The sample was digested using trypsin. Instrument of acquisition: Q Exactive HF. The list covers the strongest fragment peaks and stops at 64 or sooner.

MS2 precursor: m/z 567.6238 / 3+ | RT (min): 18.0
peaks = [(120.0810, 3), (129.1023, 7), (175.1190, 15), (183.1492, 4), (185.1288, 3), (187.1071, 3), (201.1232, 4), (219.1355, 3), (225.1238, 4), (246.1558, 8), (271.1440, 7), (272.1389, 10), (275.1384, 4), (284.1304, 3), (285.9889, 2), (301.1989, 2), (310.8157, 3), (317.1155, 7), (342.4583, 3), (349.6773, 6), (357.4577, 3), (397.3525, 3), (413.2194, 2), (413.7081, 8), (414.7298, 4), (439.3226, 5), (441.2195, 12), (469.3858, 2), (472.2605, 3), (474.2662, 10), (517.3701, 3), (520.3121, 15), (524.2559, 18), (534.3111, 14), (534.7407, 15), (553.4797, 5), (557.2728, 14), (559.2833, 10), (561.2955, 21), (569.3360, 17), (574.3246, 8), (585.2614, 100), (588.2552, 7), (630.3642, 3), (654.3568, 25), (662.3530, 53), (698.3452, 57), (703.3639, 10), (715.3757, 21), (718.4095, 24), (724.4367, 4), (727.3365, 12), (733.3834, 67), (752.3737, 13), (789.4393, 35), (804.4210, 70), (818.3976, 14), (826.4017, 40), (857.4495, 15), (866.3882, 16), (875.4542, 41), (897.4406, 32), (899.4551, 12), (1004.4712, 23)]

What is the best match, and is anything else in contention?
RDPSELQAAATSVEAR
Assignment confidence: 0.99
Also possible: none close

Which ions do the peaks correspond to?
y1 +R (175.1190) | y2 +A (246.1558) | y4 +VE (474.2662) | y5 +S (561.2955) | y6 +T (662.3530) | y7 +A (733.3834) | y8 +A (804.4210) | y9 +A (875.4542) | b2 +RD (272.1389) | b5 +PSE (585.2614) | b6 +L (698.3452) | b6²⁺ (349.6773) | b7 +Q (826.4017) | b7²⁺ (413.7081) | b8 +A (897.4406) | y9-H2O (857.4495) | b5-H2O²⁺ (284.1304) | internal SV (187.1071)

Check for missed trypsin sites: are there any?
1 missed, following R1.

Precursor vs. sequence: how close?
The calculated m/z is 567.6236, so the error is +0.4 ppm.

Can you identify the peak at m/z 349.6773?
The ion b6²⁺ gives the peak at m/z 349.6773; it corresponds to the first 6 residues (RDPSEL), charge 2+.

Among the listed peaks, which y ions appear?
y1, y2, y4, y5, y6, y7, y8 and y9.